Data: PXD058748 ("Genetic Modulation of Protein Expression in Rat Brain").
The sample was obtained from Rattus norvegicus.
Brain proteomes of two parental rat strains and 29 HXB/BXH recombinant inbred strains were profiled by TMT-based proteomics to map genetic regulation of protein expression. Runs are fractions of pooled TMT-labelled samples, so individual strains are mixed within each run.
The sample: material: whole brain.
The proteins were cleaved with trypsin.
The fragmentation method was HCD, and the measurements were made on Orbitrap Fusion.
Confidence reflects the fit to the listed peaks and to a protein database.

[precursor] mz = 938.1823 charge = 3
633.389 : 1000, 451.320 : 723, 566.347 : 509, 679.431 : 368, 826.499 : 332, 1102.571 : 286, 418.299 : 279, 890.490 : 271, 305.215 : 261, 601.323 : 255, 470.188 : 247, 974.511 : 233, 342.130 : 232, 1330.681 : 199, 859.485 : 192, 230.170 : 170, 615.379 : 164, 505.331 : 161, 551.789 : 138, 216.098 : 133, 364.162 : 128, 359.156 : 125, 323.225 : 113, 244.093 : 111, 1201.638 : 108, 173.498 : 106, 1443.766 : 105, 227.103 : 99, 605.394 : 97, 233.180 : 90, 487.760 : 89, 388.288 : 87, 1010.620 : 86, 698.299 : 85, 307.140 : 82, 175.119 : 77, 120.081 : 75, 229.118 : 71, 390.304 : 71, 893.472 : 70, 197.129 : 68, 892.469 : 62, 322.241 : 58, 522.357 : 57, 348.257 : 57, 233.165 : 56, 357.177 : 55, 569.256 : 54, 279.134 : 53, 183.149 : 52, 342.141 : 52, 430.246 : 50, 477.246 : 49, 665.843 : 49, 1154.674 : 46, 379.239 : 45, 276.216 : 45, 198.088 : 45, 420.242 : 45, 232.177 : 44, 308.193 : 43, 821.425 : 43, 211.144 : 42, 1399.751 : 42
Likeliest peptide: [TMTpro]-LSQPEDQVEINTGSALFIDK[TMTpro]
Est. probability: 99%
PTMs: a TMTpro tag on the N-terminus and a TMTpro tag on K20 | Bonds covered: 15 of 19 | Taxon: Rattus norvegicus | Observed mass: 2811.525 Da | Order not shown by the fragments: P4-E5, N11-T12, G13-S14, A15-L16
Peak identities:
mz,ion
451.320,y1 +K[TMTpro]
566.347,y2 +D
679.431,y3 +I
826.499,y4 +F
1010.620,y6 +AL
1154.674,y8 +GS
418.299,b1 +[TMTpro]-L
505.331,b2 +S
633.389,b3 +Q
859.485,b5 +PE
974.511,b6 +D
1102.571,b7 +Q
1201.638,b8 +V
1330.681,b9 +E
1443.766,b10 +I
615.379,b3-H2O
390.304,a1
605.394,a3
198.088,internal-SQ-H2O
216.098,internal-SQ
227.103,internal-PE
229.118,internal-VE
244.093,internal-DQ
342.130,internal-PED
357.177,internal-QVE
470.188,internal-QPED
569.256,internal-PEDQV
698.299,internal-PEDQVE
120.081,F immonium
305.215,tag ion